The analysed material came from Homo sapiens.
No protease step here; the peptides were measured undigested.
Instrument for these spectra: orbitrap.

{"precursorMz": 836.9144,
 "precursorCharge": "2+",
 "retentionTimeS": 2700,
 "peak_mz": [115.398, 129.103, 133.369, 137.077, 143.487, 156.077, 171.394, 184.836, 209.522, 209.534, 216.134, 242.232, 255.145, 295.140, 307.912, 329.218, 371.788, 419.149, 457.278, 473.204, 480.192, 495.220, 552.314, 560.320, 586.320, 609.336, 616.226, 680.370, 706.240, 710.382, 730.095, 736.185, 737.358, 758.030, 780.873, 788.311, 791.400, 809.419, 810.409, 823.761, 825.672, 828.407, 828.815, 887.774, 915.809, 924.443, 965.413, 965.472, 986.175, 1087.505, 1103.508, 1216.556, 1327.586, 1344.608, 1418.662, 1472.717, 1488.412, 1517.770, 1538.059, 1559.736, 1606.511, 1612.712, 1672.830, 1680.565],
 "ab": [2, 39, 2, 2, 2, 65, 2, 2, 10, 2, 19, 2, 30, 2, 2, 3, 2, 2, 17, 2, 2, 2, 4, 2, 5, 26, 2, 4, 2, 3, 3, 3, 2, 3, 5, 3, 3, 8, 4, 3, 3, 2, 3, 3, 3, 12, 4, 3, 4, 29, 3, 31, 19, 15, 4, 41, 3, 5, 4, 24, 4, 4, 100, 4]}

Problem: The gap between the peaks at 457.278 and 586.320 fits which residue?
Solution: Measured gap 129.042 versus residue mass 129.043: a match to glutamate (E).

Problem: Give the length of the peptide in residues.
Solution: 15 residues in total.

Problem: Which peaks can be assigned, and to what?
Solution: 156.08 is y1+; 255.15 is y2+; 552.31 is y5+; 609.34 is y6+; 680.37 is y7+; 809.42 is y8+; 924.44 is y9+; 1087.51 is y10+; 1216.56 is y11+; 1344.61 is y12+; 1559.74 is y14+; 329.22 is b3+; 457.28 is b4+; 586.32 is b5+; 791.40 is y8-H2O+; 1327.59 is y12-NH3+; 1103.51 is b10-H2O+; 828.41 is p-NH3++; 1672.83 is p+; 216.13 is internal SK

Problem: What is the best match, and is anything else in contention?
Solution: ISKQEYDEAGPSIVH, very high

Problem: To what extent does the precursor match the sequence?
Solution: Calculation gives m/z 836.9125, hence an error of +2.3 ppm.